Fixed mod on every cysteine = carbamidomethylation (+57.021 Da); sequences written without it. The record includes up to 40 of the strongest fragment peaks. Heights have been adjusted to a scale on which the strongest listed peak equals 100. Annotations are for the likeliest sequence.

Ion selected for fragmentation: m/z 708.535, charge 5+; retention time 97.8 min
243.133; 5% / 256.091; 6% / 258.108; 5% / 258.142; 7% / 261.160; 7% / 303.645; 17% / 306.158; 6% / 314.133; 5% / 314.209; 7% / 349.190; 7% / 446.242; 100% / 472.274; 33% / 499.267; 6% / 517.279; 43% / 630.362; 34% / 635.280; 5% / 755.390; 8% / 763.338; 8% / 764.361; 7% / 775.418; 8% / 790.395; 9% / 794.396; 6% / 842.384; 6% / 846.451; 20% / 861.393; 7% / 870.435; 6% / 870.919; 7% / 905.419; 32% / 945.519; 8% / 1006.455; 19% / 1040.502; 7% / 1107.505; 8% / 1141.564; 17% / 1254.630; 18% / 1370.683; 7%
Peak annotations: 349.190 is y3, 446.242 is y4, 517.279 is y5, 630.362 is y6, 905.419 is y8, 1006.455 is y9, 1107.505 is y10, 314.209 is b3, 790.395 is b7, 1141.564 is b10, 1254.630 is b11, 764.361 is b14++, 870.919 is b16-NH3++, 258.142 is internal ISG
Peptide candidates:
- TIVFNTNHDVLDGTETVISGASCTTN[+0.9840]CLAPMAK: strong
Modified residues: deamidation on N26
Elemental formula: C148H240N40O54S3
Share of listed intensity explained: 63%
Backbone bonds with an ion: 12 of 32
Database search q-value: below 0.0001
Organism: Streptococcus mutans

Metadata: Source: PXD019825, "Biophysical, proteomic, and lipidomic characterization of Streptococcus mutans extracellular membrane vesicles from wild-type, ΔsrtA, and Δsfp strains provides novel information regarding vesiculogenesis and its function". In terms of species, the sample is from Streptococcus mutans serotype C. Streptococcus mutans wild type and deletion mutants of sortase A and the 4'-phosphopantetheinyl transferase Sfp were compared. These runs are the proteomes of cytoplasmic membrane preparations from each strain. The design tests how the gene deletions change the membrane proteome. The protein sample was treated with trypsin for digestion. These spectra were measured on Q Exactive HF.